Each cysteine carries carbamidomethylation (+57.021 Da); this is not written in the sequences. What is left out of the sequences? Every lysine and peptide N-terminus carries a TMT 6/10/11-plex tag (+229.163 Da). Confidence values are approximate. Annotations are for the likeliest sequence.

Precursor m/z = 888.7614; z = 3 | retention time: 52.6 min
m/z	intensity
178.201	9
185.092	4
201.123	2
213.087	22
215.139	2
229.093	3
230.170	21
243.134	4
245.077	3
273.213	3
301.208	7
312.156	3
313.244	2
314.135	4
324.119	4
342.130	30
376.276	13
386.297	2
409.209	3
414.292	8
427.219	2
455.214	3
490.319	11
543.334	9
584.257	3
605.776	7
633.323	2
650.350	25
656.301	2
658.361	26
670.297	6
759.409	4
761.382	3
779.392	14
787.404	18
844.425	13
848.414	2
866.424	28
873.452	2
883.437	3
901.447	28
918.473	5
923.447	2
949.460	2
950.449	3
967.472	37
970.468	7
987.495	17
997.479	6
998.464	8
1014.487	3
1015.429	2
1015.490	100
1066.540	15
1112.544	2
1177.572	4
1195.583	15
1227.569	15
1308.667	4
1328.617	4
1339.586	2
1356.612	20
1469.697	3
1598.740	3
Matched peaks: 376.276 y1 +K, 490.319 y2 +N, 650.350 y3 +C, 779.392 y4 +E, 866.424 y5 +S, 967.472 y6 +T, 1066.540 y7 +V, 1195.583 y8 +E, 1308.667 y9 +I, 301.208 b1 +A, 414.292 b2 +I, 543.334 b3 +E, 658.361 b4 +D, 787.404 b5 +E, 844.425 b6 +G, 901.447 b7 +G, 1015.490 b8 +N, 1112.544 b9 +P, 1227.569 b10 +D, 1356.612 b11 +E, 1469.697 b12 +I, 1598.740 b13 +E, 633.323 y3-NH3, 761.382 y4-H2O, 848.414 y5-H2O, 949.460 y6-H2O, 950.449 y6-NH3, 1177.572 y8-H2O, 883.437 b7-H2O, 997.479 b8-H2O, 998.464 b8-NH3, 1339.586 b11-NH3, 273.213 a1, 386.297 a2, 759.409 a5, 873.452 a7, 987.495 a8, 1328.617 a11, 185.092 int PD-CO, 201.123 int VT, 213.087 int PD, 215.139 int IE-CO, 229.093 int GGN, 243.134 int IE, 245.077 int ED, 324.119 int PDE-H2O, 342.130 int PDE, 455.214 int PDEI, 584.257 int PDEIE, 230.170 cleaved tag
Putative peptide: AIEDEGGNPDEIEVTSECNK
Reliability: 0.99
PTMs: only the fixed ones; Chemical formula: C104[13C]8H180N26[15N]2O44S; Precursor error: -0.5 ppm; Intensity explained: 91%; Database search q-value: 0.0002; Protein match: Scaffold attachment factor B1 (Safb, D3YXK2); Species: Mus musculus; Measured neutral mass: 2663.262 Da; Stretches of unproven order: none

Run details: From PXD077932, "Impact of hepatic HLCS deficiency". The biological source of the sample is Mus musculus. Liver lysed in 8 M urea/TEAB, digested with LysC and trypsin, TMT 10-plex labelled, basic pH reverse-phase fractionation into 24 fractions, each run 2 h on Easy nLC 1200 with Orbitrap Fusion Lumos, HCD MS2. Sample conditions: run type: fraction series; material: liver; genotype: Hlcs floxed; time: 24 h fasted; tmt mix: eGFP-injected control and iCre-injected Hlcs liver knockout; fraction: 4. The proteins were cleaved with trypsin. Spectra were acquired by HCD fragmentation; the instrument was Orbitrap Fusion Lumos.